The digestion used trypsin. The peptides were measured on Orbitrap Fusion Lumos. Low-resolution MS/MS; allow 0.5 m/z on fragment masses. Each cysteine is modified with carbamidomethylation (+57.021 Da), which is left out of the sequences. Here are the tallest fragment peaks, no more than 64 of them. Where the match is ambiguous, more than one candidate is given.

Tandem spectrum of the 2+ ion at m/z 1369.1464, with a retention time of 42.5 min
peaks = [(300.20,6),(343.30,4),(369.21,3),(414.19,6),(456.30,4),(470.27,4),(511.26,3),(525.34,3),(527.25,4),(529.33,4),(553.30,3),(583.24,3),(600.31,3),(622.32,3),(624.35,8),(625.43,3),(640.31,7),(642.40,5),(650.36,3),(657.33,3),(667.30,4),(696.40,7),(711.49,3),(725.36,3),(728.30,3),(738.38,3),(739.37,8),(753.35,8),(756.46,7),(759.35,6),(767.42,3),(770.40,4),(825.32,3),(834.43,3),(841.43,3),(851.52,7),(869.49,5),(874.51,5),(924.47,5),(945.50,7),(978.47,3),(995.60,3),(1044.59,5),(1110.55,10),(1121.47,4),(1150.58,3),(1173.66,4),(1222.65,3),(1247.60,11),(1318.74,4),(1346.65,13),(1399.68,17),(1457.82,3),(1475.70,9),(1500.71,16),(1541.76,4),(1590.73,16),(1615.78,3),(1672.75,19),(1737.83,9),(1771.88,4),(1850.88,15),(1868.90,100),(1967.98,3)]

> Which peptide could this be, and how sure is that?
IDALNDAGVPVGDTPEEVADHVEDFL
Reliability: 99%

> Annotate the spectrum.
[(300.20, "b3"), (527.25, "b5"), (622.32, "y5"), (624.35, "b6-H2O"), (642.40, "b6"), (696.40, "b7-NH3"), (753.35, "b8-NH3"), (759.35, "y6"), (770.40, "b8"), (841.43, "a9"), (851.52, "b9-H2O"), (869.49, "b9"), (874.51, "y7"), (945.50, "y8"), (1044.59, "y9"), (1173.66, "y10"), (1399.68, "y12"), (1500.71, "y13"), (1615.78, "y14"), (1672.75, "y15"), (1771.88, "y16"), (1850.88, "y17-H2O"), (1868.90, "y17"), (1967.98, "y18")]